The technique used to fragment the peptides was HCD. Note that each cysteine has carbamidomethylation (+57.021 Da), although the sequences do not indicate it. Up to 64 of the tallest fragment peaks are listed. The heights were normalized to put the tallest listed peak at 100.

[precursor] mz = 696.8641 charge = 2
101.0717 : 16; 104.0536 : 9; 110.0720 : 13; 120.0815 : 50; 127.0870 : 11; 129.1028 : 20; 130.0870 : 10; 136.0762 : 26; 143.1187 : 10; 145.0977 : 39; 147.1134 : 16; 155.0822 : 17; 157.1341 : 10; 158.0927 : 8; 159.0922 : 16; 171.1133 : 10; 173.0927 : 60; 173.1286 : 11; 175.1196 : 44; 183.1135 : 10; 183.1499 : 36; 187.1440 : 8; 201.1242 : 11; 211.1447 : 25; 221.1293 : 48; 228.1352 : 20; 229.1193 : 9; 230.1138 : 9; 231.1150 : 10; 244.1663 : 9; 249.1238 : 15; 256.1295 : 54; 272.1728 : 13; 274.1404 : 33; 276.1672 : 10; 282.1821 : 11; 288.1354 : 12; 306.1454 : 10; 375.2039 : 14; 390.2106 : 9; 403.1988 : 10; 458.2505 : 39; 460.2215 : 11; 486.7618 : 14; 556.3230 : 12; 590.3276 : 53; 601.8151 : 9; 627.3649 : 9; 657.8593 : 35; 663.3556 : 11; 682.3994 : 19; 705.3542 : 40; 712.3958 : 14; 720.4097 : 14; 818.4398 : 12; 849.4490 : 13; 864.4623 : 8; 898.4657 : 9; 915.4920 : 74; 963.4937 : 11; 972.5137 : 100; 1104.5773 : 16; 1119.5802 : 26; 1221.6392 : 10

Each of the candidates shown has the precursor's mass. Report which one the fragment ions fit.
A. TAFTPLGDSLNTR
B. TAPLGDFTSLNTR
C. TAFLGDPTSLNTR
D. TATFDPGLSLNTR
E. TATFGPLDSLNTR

Answer: E (TATFGPLDSLNTR).

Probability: 99%
Peak identities: 120.0815 [immonium F], 145.0977 [a2], 155.0822 [b2-H2O], 158.0927 [y1-NH3], 173.0927 [b2], 173.1286 [int(SL-CO)], 175.1196 [y1], 183.1135 [int(SL-H2O)], 183.1499 [int(PL-CO)], 201.1242 [int(SL)], 211.1447 [int(PL)], 221.1293 [int(TF-CO)], 228.1352 [int(LN)], 229.1193 [int(LD)], 231.1150 [int(TF-H2O)], 249.1238 [int(TF)], 256.1295 [b3-H2O], 274.1404 [b3], 276.1672 [y2], 288.1354 [int(TFG-H2O)], 306.1454 [int(TFG)], 390.2106 [y3], 403.1988 [b4-H2O], 458.2505 [y8^2], 460.2215 [b5-H2O], 486.7618 [y9^2], 590.3276 [y5], 601.8151 [y11-H2O^2], 705.3542 [y6], 818.4398 [y7], 898.4657 [y8-NH3], 915.4920 [y8], 972.5137 [y9], 1119.5802 [y10]